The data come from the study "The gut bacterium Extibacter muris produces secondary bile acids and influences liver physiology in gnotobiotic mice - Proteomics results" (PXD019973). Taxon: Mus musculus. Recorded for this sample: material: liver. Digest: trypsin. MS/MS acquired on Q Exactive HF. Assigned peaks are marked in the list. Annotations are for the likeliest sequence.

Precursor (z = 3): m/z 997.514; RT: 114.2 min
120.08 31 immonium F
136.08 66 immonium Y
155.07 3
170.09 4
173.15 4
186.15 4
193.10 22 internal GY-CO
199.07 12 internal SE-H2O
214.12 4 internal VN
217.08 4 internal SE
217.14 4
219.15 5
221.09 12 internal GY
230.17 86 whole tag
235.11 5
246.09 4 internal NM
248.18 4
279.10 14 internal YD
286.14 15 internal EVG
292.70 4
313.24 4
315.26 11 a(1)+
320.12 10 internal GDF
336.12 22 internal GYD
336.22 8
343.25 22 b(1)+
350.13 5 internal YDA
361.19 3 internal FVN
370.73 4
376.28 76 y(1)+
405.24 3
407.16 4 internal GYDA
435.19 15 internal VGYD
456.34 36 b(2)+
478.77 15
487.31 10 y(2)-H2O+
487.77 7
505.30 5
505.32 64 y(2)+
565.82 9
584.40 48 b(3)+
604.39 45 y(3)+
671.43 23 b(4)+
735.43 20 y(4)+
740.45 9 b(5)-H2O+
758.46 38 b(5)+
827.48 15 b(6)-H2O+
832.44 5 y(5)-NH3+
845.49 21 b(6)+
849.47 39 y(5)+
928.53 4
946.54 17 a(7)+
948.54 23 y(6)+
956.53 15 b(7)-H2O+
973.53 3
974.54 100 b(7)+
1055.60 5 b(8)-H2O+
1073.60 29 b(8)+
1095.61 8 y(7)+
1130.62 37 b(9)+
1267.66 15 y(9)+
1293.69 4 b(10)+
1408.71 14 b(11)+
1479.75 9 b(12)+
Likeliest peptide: (tmt)-ILQSSSEVGYDAMLGDFVNMVEK(tmt) - very high, 99%
PTMs: a TMT 6/10/11-plex tag on the N-terminus and a TMT 6/10/11-plex tag on K23; Molecular formula: C126[13C]8H214N28[15N]2O42S2; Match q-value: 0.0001; From protein: 60 kDa heat shock protein, mitochondrial (Hspd1, P63038)